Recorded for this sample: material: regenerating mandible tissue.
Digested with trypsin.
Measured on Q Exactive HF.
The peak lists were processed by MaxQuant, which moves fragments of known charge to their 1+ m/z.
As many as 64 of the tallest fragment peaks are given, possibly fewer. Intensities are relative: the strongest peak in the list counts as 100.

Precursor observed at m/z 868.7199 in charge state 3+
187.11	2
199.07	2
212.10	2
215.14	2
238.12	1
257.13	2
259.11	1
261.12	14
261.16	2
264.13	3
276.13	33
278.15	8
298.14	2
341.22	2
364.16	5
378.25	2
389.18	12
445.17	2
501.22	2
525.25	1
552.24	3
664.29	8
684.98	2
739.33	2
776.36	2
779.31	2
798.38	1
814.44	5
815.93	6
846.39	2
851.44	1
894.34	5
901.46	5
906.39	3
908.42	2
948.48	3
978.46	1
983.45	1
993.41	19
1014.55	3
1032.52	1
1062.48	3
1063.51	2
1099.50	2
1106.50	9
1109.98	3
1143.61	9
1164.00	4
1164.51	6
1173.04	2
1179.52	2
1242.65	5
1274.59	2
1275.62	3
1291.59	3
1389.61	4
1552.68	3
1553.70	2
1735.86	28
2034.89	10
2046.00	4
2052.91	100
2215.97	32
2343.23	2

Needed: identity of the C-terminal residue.
That is lysine (K).

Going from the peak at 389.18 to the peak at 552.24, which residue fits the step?
Observed difference: 163.06. Matching residue: tyrosine (Y). Residue mass: 163.06.

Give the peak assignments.
y3 364.16, y4 501.22, y5 664.29, y6 779.31, y7 894.34, y8 993.41, y10 1179.52, y17 2052.91, y18 2215.97, y18^3+ 739.33, b2 261.12, b3 389.18, b4 552.24, y17-H2O 2034.89, y18-H2O^2+ 1099.50, y19-NH3^2+ 1164.00, internal SV 187.11, internal PN 212.10, internal FQ 276.13, y19-NH3^2+ isotope 1164.51

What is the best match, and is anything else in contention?
[Acetyl]-AFQYPNVYRDESVVDDYHGC[Carbamidomethyl]K
Chance of being right: 99%